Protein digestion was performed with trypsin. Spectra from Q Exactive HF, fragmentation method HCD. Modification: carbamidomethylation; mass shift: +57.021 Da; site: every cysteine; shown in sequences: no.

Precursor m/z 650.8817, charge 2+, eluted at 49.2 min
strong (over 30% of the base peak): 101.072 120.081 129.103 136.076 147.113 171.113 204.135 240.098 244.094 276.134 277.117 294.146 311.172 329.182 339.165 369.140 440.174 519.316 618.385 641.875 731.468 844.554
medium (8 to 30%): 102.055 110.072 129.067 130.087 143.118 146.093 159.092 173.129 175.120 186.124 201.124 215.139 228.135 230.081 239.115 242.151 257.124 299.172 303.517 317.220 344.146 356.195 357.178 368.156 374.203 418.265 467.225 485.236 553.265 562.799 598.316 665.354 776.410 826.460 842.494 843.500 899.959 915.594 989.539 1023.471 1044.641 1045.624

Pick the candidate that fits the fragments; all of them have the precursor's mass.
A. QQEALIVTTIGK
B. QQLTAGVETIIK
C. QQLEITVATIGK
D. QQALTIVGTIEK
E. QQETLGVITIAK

Result: A, QQEALIVTTIGK. Tally of matched b and y ions: 11 for A, 3 for B, 6 for C, 3 for D and 4 for E.

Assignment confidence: near certain, 99%
Marked peaks: 147.11 is y1 | 204.14 is y2 | 317.22 is y3 | 418.27 is y4 | 519.32 is y5 | 618.39 is y6 | 731.47 is y7 | 844.55 is y8 | 915.59 is y9 | 1044.64 is y10 | 257.12 is b2 | 129.10 is y1-H2O | 130.09 is y1-NH3 | 186.12 is y2-H2O | 239.12 is b2-H2O | 240.10 is b2-NH3 | 368.16 is b3-H2O | 369.14 is b3-NH3 | 440.17 is b4-NH3 | 553.27 is b5-NH3 | 101.07 is a1 | 641.88 is precursor-H2O^2 | 143.12 is internal-IG-CO | 171.11 is internal-IG | 173.13 is internal-VT-CO | 201.12 is internal-VT | 215.14 is internal-TI | 102.06 is imm(E)